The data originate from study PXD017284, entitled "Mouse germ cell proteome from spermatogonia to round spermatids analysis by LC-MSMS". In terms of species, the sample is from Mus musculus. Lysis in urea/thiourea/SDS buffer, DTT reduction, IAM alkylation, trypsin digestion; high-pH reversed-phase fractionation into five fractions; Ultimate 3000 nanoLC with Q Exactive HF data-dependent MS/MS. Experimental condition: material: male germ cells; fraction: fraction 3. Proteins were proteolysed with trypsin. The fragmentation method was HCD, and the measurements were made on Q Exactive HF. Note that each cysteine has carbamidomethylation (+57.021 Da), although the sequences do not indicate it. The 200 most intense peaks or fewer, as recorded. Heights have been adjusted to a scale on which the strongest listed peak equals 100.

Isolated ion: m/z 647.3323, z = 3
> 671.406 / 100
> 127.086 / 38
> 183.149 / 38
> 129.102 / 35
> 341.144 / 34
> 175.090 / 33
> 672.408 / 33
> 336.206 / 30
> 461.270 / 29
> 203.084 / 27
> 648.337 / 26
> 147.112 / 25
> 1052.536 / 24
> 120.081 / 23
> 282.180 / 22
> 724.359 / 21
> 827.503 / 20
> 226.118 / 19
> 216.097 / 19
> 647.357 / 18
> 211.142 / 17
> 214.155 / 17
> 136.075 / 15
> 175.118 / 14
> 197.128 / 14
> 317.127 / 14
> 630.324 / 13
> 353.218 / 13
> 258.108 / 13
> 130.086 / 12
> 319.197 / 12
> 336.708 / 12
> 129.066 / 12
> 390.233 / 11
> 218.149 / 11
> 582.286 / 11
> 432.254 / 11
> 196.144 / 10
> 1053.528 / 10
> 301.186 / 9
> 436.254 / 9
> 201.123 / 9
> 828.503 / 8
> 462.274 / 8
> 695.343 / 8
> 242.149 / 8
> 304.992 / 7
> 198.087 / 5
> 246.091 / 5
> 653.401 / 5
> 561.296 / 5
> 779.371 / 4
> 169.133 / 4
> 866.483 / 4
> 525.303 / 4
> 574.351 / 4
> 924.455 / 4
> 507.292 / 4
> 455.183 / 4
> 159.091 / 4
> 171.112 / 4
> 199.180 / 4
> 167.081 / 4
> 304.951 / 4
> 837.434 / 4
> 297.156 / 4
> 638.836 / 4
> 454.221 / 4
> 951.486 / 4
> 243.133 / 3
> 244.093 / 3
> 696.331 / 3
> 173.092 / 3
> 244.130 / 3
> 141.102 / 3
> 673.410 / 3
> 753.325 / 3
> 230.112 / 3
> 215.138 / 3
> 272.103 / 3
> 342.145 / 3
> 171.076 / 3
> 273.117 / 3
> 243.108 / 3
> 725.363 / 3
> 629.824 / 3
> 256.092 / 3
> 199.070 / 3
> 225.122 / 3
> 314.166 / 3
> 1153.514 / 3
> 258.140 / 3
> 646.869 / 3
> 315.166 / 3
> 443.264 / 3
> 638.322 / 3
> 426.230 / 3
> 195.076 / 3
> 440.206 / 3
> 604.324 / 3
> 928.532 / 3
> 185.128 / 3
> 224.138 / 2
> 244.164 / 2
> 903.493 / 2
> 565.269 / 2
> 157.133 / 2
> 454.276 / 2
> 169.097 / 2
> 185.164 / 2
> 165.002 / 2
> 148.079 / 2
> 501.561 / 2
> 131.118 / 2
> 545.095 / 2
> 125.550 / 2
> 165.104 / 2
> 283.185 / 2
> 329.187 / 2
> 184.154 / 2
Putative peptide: AMNPQDLQNTGVPIAATAK (99%)
Modifications: none
Precursor error: -4.2 ppm
Explained intensity: 50%
Cleavages seen: 10 of 18
Explained peaks: {"671.406": "y7+", "129.102": "y1-H2O+", "341.144": "internal-PQD", "175.090": "a2+", "672.408": "y7+ isotope", "336.206": "y7++", "461.270": "y5+", "203.084": "b2+", "147.112": "y1+", "282.180": "internal-PIA", "827.503": "y9+", "226.118": "internal-AAT-H2O", "317.127": "b3+", "353.218": "internal-PIAA", "130.086": "y1-NH3+", "319.197": "y3+", "336.708": "y7++ isotope", "390.233": "y4+", "218.149": "y2+", "582.286": "internal-PQDLQ", "301.186": "y3-H2O+", "201.123": "y2-NH3+", "828.503": "y9+ isotope", "462.274": "y5+ isotope", "653.401": "y7-H2O+", "525.303": "internal-PIAATA", "574.351": "y6+", "455.183": "internal-NPQD", "696.331": "internal-PQDLQN", "244.130": "internal-AAT", "673.410": "y7+ 2nd isotope", "753.325": "b7-NH3+", "342.145": "internal-PQD isotope", "273.117": "internal-NTG", "315.166": "internal-AATA", "443.264": "y5-H2O+", "283.185": "internal-PIA isotope"}